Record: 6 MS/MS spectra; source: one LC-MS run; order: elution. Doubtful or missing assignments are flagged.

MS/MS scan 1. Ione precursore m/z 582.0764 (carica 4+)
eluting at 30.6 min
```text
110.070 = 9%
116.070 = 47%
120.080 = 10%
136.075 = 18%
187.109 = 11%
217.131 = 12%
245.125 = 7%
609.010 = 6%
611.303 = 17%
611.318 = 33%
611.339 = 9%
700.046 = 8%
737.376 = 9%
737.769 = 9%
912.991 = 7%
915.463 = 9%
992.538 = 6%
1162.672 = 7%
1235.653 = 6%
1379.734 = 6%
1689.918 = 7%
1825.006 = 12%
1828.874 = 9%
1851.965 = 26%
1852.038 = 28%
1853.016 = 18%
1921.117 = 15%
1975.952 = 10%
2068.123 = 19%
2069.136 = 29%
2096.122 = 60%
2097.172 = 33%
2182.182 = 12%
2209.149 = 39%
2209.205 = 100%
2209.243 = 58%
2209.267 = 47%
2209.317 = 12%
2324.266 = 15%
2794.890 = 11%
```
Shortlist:
1. LPREDHLFRKFHYLPFLP, fairly confident, 90%
Share of listed intensity explained: 27%; Residues the ladder does not order: L1-E4, H6-L14, P15-F16
Ion assignments: 116.070 -> y1+, 915.463 -> y14++, 611.318 -> b5+, 1853.016 -> b14+, 2097.172 -> b16+, 1825.006 -> a14+, 2069.136 -> a16+, 110.070 -> immonium H, 120.080 -> immonium F, 136.075 -> immonium Y

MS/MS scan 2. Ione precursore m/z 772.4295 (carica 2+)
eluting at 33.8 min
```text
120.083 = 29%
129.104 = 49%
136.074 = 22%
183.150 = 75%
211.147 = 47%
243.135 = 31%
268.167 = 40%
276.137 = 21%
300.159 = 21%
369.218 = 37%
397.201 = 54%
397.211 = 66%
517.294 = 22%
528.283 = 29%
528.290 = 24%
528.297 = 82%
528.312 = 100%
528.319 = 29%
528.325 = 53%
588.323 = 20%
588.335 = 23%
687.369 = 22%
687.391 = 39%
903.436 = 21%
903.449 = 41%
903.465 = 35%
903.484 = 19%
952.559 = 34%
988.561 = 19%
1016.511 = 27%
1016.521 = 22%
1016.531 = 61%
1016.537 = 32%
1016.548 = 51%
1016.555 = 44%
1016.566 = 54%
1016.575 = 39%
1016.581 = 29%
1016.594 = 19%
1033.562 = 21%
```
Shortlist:
1. M[Oxidation]KGIAAVTDIPLGEI, fairly confident, 90%
Share of listed intensity explained: 32%; Residues the ladder does not order: M1-K2, G3-A5, T8-D9, P11-I15
Ion assignments: 528.297 -> y5+, 276.137 -> b2+, 517.294 -> b5+, 588.323 -> b6+, 687.391 -> b7+, 903.465 -> b9+, 1016.548 -> b10+, 243.135 -> y2-H2O+, 300.159 -> y3-H2O+, 952.559 -> b10-CH4SO+, 988.561 -> a10+, 268.167 -> int(PLG), 397.211 -> int(PLGE)

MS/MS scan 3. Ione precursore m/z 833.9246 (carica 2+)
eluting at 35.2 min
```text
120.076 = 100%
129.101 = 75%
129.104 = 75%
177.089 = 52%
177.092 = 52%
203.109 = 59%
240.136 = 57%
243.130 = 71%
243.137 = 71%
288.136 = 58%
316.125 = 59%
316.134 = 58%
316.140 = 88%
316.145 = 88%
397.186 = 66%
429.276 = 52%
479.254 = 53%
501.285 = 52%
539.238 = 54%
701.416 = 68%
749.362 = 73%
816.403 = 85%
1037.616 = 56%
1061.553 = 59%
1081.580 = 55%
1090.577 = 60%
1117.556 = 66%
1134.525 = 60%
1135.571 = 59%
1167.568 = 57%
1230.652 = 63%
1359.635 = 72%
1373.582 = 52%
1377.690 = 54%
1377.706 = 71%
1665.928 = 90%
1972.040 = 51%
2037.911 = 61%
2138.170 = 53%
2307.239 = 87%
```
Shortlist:
1. EWVQKYVSDLELSA, fairly confident, 90%
Share of listed intensity explained: 28%; Residues the ladder does not order: E1-W2, V3-D9, L10-E11, S13-A14
Ion assignments: 177.089 -> y2+, 316.125 -> b2+, 1135.571 -> b9+, 1377.690 -> b11+, 397.186 -> b3-H2O+, 816.403 -> b6-H2O+, 1117.556 -> b9-H2O+, 1230.652 -> b10-H2O+, 1359.635 -> b11-H2O+, 288.136 -> a2+, 316.145 -> int(SDL)

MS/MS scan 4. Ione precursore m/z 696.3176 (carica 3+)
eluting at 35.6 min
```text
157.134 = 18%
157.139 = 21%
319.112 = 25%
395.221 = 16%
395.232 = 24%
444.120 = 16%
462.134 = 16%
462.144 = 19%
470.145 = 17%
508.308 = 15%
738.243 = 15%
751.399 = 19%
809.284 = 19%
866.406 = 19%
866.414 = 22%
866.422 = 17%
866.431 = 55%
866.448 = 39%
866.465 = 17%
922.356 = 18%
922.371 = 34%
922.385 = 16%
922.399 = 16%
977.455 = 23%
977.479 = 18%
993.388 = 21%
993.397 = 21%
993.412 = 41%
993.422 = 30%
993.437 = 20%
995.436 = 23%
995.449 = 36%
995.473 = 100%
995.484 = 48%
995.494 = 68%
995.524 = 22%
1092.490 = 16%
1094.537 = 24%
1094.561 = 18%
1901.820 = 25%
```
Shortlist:
1. NAAGAISPPSEPSDAITCRDD, tentative, 55%
2. SYLM[Oxidation]ELQGGVPSSSQDSQAS, doubtful, 15%
Different peptides fit this precursor.
Ion assignments (first sequence): 995.436 -> y9+, 1901.820 -> y19+, 866.431 -> b10+, 995.484 -> b11+, 1092.490 -> b12+, 977.455 -> b20++, 977.479 -> b11-H2O+

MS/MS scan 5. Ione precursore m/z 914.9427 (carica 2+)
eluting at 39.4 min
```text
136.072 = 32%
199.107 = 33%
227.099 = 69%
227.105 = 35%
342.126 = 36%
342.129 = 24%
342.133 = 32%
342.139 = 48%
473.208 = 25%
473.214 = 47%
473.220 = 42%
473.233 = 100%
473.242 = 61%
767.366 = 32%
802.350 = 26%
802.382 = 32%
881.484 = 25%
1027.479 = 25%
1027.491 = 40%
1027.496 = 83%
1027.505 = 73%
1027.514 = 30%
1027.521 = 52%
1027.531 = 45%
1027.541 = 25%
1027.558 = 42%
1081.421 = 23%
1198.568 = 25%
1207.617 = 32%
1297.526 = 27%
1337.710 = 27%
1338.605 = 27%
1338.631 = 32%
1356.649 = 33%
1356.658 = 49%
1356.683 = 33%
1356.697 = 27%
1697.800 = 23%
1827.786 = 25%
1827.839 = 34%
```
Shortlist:
1. SPATMAHAFLPTMPEDL, fairly confident, 90%
Share of listed intensity explained: 19%; Residues the ladder does not order: S1-A8, F9-L10, P11-M13, P14-D16
Ion assignments: 473.220 -> y4+, 802.350 -> y7+, 767.366 -> b8+, 1027.505 -> b10+, 1356.649 -> b13+, 1697.800 -> b16+, 1207.617 -> b12-H2O+, 1338.631 -> b13-H2O+

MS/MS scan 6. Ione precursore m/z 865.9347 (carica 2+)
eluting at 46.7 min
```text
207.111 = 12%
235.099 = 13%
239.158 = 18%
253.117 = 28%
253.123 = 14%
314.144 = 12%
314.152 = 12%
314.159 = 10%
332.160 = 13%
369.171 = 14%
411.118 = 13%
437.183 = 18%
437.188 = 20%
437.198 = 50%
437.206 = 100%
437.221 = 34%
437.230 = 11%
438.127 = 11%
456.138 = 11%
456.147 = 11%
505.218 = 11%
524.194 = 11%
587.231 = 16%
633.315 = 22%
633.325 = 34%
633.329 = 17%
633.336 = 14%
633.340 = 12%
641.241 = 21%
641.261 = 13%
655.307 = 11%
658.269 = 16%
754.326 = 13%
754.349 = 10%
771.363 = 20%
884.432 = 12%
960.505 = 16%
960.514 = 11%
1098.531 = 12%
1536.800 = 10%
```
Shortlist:
1. EDDNIAIIDVPVPSFS, fairly confident, 90%
Share of listed intensity explained: 42%; Residues the ladder does not order: E1-I5, D9-V10, P11-V12, P13-S14, F15-S16
Ion assignments: 253.117 -> y2+, 437.206 -> y4+, 633.325 -> y6+, 960.505 -> y9+, 587.231 -> b5+, 658.269 -> b6+, 884.432 -> b8+, 1098.531 -> b10+, 456.138 -> b4-H2O+, 641.241 -> b6-NH3+, 754.326 -> b7-NH3+, 314.152 -> int(PSF-H2O), 332.160 -> int(PSF)

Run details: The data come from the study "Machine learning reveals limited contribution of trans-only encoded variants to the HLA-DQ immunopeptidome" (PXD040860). Organism(s): Homo sapiens. HLA-DQ-bound peptides were purified with an HLA-DQ-specific antibody from 16 HLA-homozygous B lymphoblastoid cell lines covering 14 frequent HLA-DQ molecules. The data were used to train and evaluate a peptide presentation predictor and to test whether trans-only HLA-DQ alpha/beta variants contribute to the HLA-DQ immunopeptidome. Each cell line's eluate was fractionated by reversed-phase HPLC, and each fraction was run separately. Experimental condition: run type: fraction series; strain: IHW09063; material: HLA-homozygous B lymphoblastoid cells; medium: RPMI with 15% fetal bovine serum and sodium pyruvate; extract: HLA-DQ-bound peptides (SPVL3 antibody affinity eluate); fraction: RP-HPLC fraction 25. No protease digestion was performed before the peptides were measured. Instrument for these spectra: TripleTOF 5600.